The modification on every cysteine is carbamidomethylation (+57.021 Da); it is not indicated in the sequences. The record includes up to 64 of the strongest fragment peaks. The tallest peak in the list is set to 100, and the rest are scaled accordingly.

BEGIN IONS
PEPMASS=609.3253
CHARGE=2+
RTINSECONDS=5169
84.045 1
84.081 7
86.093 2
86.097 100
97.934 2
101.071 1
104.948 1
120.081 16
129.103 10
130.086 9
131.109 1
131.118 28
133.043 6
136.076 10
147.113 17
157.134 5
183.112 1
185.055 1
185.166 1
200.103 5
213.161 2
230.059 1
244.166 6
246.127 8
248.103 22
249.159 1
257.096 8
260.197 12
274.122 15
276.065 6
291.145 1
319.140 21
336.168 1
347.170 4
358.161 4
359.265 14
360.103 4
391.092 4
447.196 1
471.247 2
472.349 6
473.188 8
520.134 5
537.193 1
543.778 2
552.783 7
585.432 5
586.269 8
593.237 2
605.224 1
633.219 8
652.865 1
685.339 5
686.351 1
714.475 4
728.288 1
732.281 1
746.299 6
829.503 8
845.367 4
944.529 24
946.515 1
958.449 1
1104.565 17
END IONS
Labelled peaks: 147.113 [y1], 260.197 [y2], 359.265 [y3], 472.349 [y4], 585.432 [y5], 714.475 [y6], 829.503 [y7], 944.529 [y8], 1104.565 [y9], 552.783 [y9++], 274.122 [b2], 633.219 [b5], 746.299 [b6], 958.449 [b8], 129.103 [y1-H2O], 130.086 [y1-NH3], 543.778 [y9-H2O++], 728.288 [b6-H2O], 246.127 [a2], 605.224 [a5], 185.166 [internal-IV-CO], 213.161 [internal-IV], 276.065 [internal-CD], 358.161 [internal-DEL], 360.103 [internal-DDE], 391.092 [internal-CDD], 471.247 [internal-DELI], 473.188 [internal-DDEL], 520.134 [internal-CDDE], 84.045 [immonium E-H2O], 84.081 [immonium K-NH3], 86.097 [immonium L/I], 133.043 [immonium C(cam)]
Best hit: ICDDELIVIK
Conf.: firm, 99%
Other possibilities: -
PTMs: only the fixed ones
Molecular formula: C53H92N12O18S
Theoretical neutral mass: 1216.6373 Da
Mass error: -1.0 ppm
Intensity explained: 66%
Backbone bonds with an ion: 9 of 9
Protein's organism: Nematostella vectensis
Precursor neutral mass: 1216.636 Da

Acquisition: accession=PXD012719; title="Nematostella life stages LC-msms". Organism(s): Nematostella vectensis. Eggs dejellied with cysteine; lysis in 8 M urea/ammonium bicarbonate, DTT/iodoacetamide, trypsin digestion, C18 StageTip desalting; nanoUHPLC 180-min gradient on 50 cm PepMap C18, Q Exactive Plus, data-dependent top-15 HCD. Enzyme: trypsin. Precursors were fragmented using HCD.